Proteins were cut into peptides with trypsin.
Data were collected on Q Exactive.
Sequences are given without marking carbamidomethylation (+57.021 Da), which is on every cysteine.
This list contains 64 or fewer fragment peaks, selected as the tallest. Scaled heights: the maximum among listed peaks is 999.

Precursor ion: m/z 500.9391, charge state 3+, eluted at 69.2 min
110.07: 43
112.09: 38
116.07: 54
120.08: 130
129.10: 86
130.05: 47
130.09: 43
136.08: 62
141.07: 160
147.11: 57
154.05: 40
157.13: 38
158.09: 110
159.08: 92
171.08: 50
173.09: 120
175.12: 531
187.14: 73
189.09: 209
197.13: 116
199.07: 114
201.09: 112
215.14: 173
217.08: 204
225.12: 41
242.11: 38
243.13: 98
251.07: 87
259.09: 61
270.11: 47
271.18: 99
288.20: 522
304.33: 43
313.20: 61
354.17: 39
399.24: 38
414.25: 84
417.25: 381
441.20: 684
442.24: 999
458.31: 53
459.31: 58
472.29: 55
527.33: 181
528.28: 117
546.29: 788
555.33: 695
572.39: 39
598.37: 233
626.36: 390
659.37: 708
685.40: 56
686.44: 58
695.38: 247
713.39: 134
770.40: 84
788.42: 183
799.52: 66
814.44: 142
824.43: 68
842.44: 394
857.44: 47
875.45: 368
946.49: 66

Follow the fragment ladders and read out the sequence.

With a charge of 3+, the precursor at m/z 500.9391 amounts to 1499.795 Da as a neutral molecule.

y series, reading in from the C-terminus, initial value water plus a proton (19.018):
y1 175.12: +156.10 = R
y2 288.20: +113.08 = L/I
y3 417.25: +129.05 = E
y4 546.29: +129.04 = E
y5 659.37: +113.08 = L/I
y6 788.42: +129.05 = E
y7 875.45: +87.03 = S
y8 946.49: +71.04 = A
Mass difference, last y ion to MH+: 554.31 = unidentified residues

The b ions, taken from the N-terminus, build up from a proton (1.007):
b? 313.20: +312.19 = possibly R + R
b? 442.24: +129.04 = E
b? 555.33: +113.09 = L/I
b? 626.36: +71.03 = A
b? 713.39: +87.03 = S
b? 842.44: +129.05 = E

Result: [312.19 Da]ELASELEELR, incomplete where a mass is shown. Any L could be I.

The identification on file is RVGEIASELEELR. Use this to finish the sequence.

RVG weighs 312.191, for the gap of 312.19.
Peptide mass: 1499.794 Da (calculated).

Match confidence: 99%
Assigned peaks:
175.12,y1+
288.20,y2+
417.25,y3+
546.29,y4+
659.37,y5+
788.42,y6+
875.45,y7+
946.49,y8+
313.20,b3+
442.24,b4+
555.33,b5+
626.36,b6+
713.39,b7+
842.44,b8+
158.09,y1-NH3+
271.18,y2-NH3+
399.24,y3-H2O+
528.28,y4-H2O+
770.40,y6-H2O+
857.44,y7-H2O+
120.08,b2-NH3++
695.38,b7-H2O+
824.43,b8-H2O+
414.25,a4+
527.33,a5+
598.37,a6+
685.40,a7+
814.44,a8+
141.07,int(AS-H2O)
159.08,int(AS)
189.09,int(SE-CO)
199.07,int(SE-H2O)
215.14,int(EI-CO)
217.08,int(SE)
225.12,int(EI-H2O)
243.13,int(EI)
259.09,int(EE)
112.09,imm R-NH3